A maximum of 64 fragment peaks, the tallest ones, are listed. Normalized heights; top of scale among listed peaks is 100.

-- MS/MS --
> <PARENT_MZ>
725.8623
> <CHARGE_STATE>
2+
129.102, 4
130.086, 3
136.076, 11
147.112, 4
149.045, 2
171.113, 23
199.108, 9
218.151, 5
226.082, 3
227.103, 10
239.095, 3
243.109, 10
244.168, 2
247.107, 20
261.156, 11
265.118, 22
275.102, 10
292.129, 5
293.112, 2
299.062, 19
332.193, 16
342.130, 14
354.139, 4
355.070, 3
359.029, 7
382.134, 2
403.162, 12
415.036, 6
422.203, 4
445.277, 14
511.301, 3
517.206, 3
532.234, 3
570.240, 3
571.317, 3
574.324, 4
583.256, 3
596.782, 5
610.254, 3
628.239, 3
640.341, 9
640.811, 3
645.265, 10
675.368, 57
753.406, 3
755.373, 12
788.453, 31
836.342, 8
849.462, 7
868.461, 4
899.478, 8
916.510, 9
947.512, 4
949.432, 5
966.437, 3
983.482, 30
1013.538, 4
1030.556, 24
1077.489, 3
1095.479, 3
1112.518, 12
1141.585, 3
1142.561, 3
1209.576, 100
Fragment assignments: 147.11 y1+; 261.16 y2+; 511.30 y4+; 640.34 y5+; 755.37 y6+; 868.46 y7+; 983.48 y8+; 1112.52 y9+; 1209.58 y10+; 640.81 y11++; 171.11 b2+; 1077.49 b10+; 129.10 y1-H2O+; 130.09 y1-NH3+; 1095.48 y9-NH3+; 596.78 y10-NH3++; 342.13 int. PED; 382.13 int. DEH; 570.24 int. PEDID
Candidate peptides:
#1 LGAPEDIDEHLNK (almost certain)
Mods: none
Elemental formula: C62H99N17O23
Theoretical neutral mass: 1449.7100 Da
Mass error: +0.1 ppm
Matched intensity: 38%
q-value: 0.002
Likely co-fragmented peptide: EYQNQITELNAK (2+, m/z 725.86): 218.15 y2+; 293.11 b2+; 332.19 y3+; 445.28 y4+; 574.32 y5+; 675.37 y6+; 788.45 y7+; 916.51 y8+; 1030.56 y9+

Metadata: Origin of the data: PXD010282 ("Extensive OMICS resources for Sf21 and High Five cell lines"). Species in the dataset: Spodoptera frugiperda and Trichoplusia ni. Sample details: strain: High Five; material: cells; extract: tryptic peptides, high pH reversed-phase prefractionated; method: MaxQuant Andromeda peak list, HCD FTMS. Enzymatic digestion was performed using trypsin. Processing: isotope clusters collapsed and converted to charge 1; other peaks left as measured.